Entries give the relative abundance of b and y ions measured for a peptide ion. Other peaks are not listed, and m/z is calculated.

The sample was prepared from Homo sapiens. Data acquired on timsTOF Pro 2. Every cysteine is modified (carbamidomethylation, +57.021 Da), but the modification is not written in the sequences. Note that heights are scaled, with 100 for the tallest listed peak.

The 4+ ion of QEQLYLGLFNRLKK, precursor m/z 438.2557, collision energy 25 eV
459.7978 100 y7^2+
488.3085 25 y8^2+
499.2511 70 b4
544.8506 86 y9^2+
658.4359 88 y5
662.3144 83 b5
832.4199 48 b7

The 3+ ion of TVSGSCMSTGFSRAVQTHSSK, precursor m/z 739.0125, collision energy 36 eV
321.1768 34 y3
592.2396 17 b6
624.3282 46 y11^2+
679.7950 29 b13^2+
746.8788 38 y14^2+
786.4105 16 y7
812.3990 26 y15^2+
879.4009 17 b17^2+
892.4144 25 y16^2+
964.4411 28 y18^2+
1007.9571 100 y19^2+

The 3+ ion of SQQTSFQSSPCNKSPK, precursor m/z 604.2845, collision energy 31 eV
244.1656 69 y2
415.7131 82 y7^2+
445.2041 48 b4
459.2291 67 y8^2+
459.2926 13 y4
502.7451 100 y9^2+
566.7744 36 y10^2+
573.3355 45 y5
640.3086 78 y11^2+
683.8246 72 y12^2+
733.3661 34 y6
734.3484 92 y13^2+
798.3777 92 y14^2+
830.4189 35 y7
862.4070 86 y15^2+
917.4509 31 y8
1004.4830 55 y9
1132.5415 14 y10
1366.6420 26 y12